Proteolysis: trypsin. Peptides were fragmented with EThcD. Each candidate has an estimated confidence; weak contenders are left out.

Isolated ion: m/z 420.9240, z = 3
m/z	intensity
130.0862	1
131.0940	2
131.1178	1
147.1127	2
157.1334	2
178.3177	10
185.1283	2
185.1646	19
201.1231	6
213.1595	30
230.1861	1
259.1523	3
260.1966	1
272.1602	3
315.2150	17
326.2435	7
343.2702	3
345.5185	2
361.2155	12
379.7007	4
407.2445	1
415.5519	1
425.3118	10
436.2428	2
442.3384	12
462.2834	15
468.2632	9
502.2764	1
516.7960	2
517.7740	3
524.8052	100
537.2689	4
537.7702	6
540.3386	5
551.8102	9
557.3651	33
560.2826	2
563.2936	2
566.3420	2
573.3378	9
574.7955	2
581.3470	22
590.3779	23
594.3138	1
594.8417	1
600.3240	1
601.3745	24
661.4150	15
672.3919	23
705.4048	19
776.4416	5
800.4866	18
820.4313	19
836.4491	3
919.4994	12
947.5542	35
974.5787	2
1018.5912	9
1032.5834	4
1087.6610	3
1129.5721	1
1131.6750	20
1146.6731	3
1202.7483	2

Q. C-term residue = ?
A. Lysine, i.e. K.

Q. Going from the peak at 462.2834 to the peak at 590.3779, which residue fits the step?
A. The interval measures 128.0945 and matches lysine (K), residue mass 128.0950.

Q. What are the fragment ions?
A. {"524.8052": "y9^2+", "947.5542": "c8", "557.3651": "c5", "213.1595": "b2", "672.3919": "c6", "590.3779": "z5", "581.3470": "y10^2+", "1131.6750": "c10", "705.4048": "z6", "185.1646": "a2", "820.4313": "z7", "800.4866": "c7", "315.2150": "z3", "462.2834": "z4", "442.3384": "c4", "361.2155": "y6^2+", "919.4994": "z8", "425.3118": "b4", "1018.5912": "c9", "573.3378": "z10^2+", "468.2632": "y8^2+", "326.2435": "b3", "540.3386": "b5", "1032.5834": "z9", "343.2702": "c3", "1146.6731": "z10+1", "836.4491": "y7", "157.1334": "int. AL-28", "147.1127": "y1", "566.3420": "c10^2+", "516.7960": "z9^2+", "185.1283": "int. AL", "131.0940": "z1", "260.1966": "y2", "230.1861": "c2", "130.0862": "y1-17"}

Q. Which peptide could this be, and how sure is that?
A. VLIVDDKFALK [near certain]

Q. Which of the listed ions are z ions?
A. z1, z3, z4, z5, z6, z7, z8, z9 and z10.

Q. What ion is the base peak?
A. m/z 524.8052 corresponds to y9^2+, i.e. the last 9 residues (IVDDKFALK), charge 2+.